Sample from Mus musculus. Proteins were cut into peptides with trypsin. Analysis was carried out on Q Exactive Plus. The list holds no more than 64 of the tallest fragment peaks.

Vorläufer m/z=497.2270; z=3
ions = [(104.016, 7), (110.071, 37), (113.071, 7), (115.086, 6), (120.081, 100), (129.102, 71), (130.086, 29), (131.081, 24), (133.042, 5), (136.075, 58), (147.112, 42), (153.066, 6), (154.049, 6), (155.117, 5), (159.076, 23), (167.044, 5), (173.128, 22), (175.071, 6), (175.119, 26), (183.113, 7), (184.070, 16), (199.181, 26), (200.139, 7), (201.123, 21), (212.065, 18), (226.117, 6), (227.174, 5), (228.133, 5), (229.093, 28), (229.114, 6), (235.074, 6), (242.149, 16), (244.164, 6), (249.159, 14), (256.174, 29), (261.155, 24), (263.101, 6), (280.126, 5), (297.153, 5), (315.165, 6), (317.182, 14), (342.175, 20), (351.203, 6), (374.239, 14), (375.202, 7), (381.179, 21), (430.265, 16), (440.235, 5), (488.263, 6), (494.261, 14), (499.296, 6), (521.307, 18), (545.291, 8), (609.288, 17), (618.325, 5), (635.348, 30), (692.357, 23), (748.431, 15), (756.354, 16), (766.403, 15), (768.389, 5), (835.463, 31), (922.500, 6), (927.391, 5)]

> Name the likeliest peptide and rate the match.
* NNLSASM[Oxidation]FDLSM[Oxidation]K (high, 99%)

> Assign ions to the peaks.
147.112	y(1)+
381.179	y(3)+
494.261	y(4)+
609.288	y(5)+
756.354	y(6)+
229.093	b(2)+
342.175	b(3)+
129.102	y(1)-H2O+
130.086	y(1)-NH3+
317.182	y(3)-CH4SO+
430.265	y(4)-CH4SO+
545.291	y(5)-CH4SO+
692.357	y(6)-CH4SO+
212.065	b(2)-NH3+
297.153	int(NLS-H2O)
315.165	int(NLS)
120.081	imm F
Looks chimeric with: ASSLNFLNK (2+), giving b(2)+ 159.076, y(2)+ 261.155, y(3)+ 374.239, y(4)+ 521.307, y(5)+ 635.348, y(6)+ 748.431, y(7)+ 835.463, y(8)+ 922.500